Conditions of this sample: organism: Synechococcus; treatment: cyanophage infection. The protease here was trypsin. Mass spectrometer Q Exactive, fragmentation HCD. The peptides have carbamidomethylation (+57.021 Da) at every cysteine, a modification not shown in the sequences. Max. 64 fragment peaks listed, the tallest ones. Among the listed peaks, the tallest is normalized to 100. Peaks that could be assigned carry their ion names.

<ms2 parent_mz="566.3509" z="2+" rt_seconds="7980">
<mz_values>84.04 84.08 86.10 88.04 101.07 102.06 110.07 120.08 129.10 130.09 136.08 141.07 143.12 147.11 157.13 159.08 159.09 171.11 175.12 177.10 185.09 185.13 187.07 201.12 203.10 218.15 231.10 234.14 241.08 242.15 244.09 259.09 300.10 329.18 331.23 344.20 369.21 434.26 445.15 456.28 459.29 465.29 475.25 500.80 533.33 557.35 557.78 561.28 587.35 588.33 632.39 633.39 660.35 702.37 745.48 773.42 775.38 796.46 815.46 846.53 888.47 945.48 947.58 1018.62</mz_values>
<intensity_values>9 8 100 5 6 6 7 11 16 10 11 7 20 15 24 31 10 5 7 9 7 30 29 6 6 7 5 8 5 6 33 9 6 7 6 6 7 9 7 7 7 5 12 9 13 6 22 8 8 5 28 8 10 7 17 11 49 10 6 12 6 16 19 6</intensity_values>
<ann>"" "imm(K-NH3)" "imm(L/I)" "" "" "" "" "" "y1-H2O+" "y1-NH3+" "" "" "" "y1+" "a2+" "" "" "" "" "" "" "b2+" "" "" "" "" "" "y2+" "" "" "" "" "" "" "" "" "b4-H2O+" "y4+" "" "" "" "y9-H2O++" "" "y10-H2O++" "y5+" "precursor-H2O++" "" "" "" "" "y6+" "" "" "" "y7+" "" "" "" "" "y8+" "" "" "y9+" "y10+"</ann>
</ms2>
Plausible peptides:
1) LATTLVVTVSK (99%)
Elemental formula: C51H94N12O16; Precursor mass error: -3.4 ppm; Explained intensity: 42%; Cleavages seen: 9 of 10; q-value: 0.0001
Likely also present: DAGIDVDDIAK (2+), giving 187.07 -> b2+; 218.15 -> y2+; 244.09 -> b3+; 331.23 -> y3+; 561.28 -> y5+; 660.35 -> y6+; 775.38 -> y7+; 888.47 -> y8+; 945.48 -> y9+